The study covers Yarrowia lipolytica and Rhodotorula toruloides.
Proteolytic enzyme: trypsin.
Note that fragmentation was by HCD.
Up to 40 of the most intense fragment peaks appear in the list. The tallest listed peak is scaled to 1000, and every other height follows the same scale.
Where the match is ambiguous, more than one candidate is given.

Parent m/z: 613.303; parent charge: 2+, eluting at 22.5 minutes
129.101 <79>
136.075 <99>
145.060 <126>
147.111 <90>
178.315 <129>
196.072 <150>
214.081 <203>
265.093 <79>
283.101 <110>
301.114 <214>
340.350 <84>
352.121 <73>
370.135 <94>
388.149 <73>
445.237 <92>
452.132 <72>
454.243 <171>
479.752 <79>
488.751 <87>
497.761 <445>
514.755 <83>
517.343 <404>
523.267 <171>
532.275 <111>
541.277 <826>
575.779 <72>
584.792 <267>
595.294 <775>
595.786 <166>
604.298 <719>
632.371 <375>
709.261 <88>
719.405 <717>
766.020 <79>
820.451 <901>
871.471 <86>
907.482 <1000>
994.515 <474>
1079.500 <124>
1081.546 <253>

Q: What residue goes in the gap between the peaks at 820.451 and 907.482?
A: With a residue mass of 87.032, serine (S) matches the gap of 87.031.

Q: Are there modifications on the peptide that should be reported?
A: No reportable modification.

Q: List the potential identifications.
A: GSSSSTSDTLRK (prob. 99%)

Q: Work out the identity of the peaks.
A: 129.101 (y1-H2O) | 145.060 (b2) | 147.111 (y1) | 214.081 (b3-H2O) | 301.114 (b4-H2O) | 388.149 (b5-H2O) | 445.237 (y8-H2O++) | 454.243 (y8++) | 488.751 (y9-H2O++) | 497.761 (y9++) | 517.343 (y4) | 532.275 (y10-H2O++) | 541.277 (y10++) | 584.792 (y11++) | 604.298 (precursor-H2O++) | 632.371 (y5) | 709.261 (b8) | 719.405 (y6) | 820.451 (y7) | 907.482 (y8) | 994.515 (y9) | 1079.500 (b11) | 1081.546 (y10)

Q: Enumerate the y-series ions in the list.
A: y1, y4, y5, y6, y7, y8, y9, y10 and y11.

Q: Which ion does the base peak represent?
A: The ion at m/z 907.482 is y8, corresponding to the last 8 residues (STSDTLRK), charge 1+.